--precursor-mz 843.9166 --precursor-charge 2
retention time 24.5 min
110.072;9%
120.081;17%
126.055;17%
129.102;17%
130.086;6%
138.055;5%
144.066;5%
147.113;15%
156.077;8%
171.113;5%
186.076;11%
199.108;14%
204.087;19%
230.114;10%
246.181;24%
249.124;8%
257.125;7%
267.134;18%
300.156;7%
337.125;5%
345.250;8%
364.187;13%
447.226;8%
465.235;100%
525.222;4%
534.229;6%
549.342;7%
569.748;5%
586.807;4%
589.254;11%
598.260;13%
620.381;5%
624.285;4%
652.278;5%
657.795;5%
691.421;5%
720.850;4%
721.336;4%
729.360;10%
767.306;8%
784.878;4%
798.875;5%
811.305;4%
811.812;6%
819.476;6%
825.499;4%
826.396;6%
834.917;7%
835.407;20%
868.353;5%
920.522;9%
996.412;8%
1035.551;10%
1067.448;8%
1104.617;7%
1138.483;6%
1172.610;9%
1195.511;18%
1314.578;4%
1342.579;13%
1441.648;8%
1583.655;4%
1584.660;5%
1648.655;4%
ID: TQNGNHDTGAAAGFVVK (99%)
Modified residues: none; Monoisotopic mass: 1685.8121 Da; Error: +3.9 ppm; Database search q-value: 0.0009; Taxon: Diaphorina citri; Neutral mass: 1685.819 Da; Order not fixed by the main ion series: T1-Q2, N3-N5, G9-A10
Fragment annotation: 110.072 = immonium H, 120.081 = immonium F, 129.102 = y1-H2O, 130.086 = y1-NH3, 147.113 = y1, 230.114 = b2, 246.181 = y2, 345.250 = y3, 525.222 = b11-H2O^2+, 534.229 = b11^2+, 549.342 = y5, 569.748 = b12^2+, 586.807 = y12^2+, 589.254 = b13-H2O^2+, 598.260 = b13^2+, 620.381 = y6, 624.285 = a6, 652.278 = b6, 691.421 = y7, 720.850 = y15-NH3^2+, 721.336 = b15^2+, 729.360 = y15^2+, 767.306 = b7, 784.878 = y16-NH3^2+, 819.476 = y9, 834.917 = p-H2O^2+, 835.407 = p-NH3^2+, 868.353 = b8, 920.522 = y10, 996.412 = b10, 1035.551 = y11, 1067.448 = b11, 1138.483 = b12, 1172.610 = y12, 1195.511 = b13, 1314.578 = a14, 1342.579 = b14, 1441.648 = b15

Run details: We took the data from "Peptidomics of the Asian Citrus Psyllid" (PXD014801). The origin of the sample is Diaphorina citri. The peptides were analyzed without enzymatic digestion. Which instrument? Orbitrap Fusion Lumos.